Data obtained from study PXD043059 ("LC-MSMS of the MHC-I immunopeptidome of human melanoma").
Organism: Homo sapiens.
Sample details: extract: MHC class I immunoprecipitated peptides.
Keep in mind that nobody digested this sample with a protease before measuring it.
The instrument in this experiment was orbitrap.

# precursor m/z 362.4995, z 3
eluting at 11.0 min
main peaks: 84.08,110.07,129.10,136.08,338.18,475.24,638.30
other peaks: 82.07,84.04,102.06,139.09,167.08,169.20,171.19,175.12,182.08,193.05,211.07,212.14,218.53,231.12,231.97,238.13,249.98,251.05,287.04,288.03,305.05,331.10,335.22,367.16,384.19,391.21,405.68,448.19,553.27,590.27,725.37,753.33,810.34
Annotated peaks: 84.08 is K-NH3 immonium; 110.07 is H immonium; 136.08 is Y immonium; 167.08 is b3^2+; 182.08 is y1; 212.14 is b2-CH4SO; 238.13 is y3^2+; 338.18 is y2; 384.19 is b4-CH4SO; 405.68 is y6^2+; 448.19 is b4; 475.24 is y3; 638.30 is y4; 753.33 is y5
Assignment: M(+15.99)KGDYHRY (very high)
Monoisotopic mass: 1084.4760 Da | Precursor error: +0.6 ppm | Intensity explained: 61% | Bond coverage: 6 of 7 | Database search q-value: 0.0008 | Observed mass: 1084.477 Da | Residues the ladder does not order: M1-K2